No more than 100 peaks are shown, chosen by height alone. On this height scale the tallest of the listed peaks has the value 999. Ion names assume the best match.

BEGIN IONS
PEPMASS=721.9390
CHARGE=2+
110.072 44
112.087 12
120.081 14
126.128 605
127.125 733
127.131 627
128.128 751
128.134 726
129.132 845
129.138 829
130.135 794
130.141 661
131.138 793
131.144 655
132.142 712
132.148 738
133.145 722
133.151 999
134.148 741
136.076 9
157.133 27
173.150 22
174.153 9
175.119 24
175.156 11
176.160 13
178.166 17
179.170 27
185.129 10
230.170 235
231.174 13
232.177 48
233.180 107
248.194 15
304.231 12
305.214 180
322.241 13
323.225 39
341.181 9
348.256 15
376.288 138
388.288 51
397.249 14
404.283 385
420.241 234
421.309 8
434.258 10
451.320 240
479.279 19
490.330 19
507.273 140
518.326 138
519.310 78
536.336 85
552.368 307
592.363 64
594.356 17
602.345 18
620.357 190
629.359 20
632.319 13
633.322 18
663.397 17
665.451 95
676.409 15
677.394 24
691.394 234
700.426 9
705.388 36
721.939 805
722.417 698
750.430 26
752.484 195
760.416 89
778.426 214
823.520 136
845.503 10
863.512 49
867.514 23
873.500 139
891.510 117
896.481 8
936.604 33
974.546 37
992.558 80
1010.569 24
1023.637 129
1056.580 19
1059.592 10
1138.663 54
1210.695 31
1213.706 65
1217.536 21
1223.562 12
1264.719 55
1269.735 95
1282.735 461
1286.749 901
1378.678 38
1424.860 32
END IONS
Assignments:
451.320 → y1 +K(tmtpro)
552.368 → y2 +T
665.451 → y3 +I
752.484 → y4 +S
823.520 → y5 +A
936.604 → y6 +L
1023.637 → y7 +S
420.241 → b1 +(tmtpro)-D
507.273 → b2 +S
620.357 → b3 +L
691.394 → b4 +A
778.426 → b5 +S
891.510 → b6 +I
992.558 → b7 +T
602.345 → b3-H2O
760.416 → b5-H2O
873.500 → b6-H2O
974.546 → b7-H2O
479.279 → a2
592.363 → a3
663.397 → a4
750.430 → a5
863.512 → a6
721.939 → prec^2
157.133 → LA-CO internal
185.129 → LA internal
305.214 → intact tag
126.128 → reporter
127.125 → reporter
127.131 → reporter
128.128 → reporter
128.134 → reporter
129.132 → reporter
129.138 → reporter
130.135 → reporter
130.141 → reporter
131.138 → reporter
131.144 → reporter
132.142 → reporter
132.148 → reporter
133.145 → reporter
133.151 → reporter
134.148 → reporter
Likeliest peptide: (tmtpro)-DSLASITK(tmtpro)
ID confidence: 0.99
Formula: C51[13C]14H113N11[15N]4O20
Calculated monoisotopic mass: 1441.8637 Da
Backbone bonds with an ion: 7 of 7
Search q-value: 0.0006
Order not shown by the fragments: none

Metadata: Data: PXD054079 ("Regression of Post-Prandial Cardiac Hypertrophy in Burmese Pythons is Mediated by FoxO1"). Sample source (organism): Python bivittatus. Conditions of this sample: material: heart ventricle tissue; mixed: pooled feeding timepoints (TMT multiplex). Protease: trypsin. Source instrument: Q Exactive HF-X. Fragment m/z values are singly charged equivalents where a charge could be assigned, and as recorded otherwise.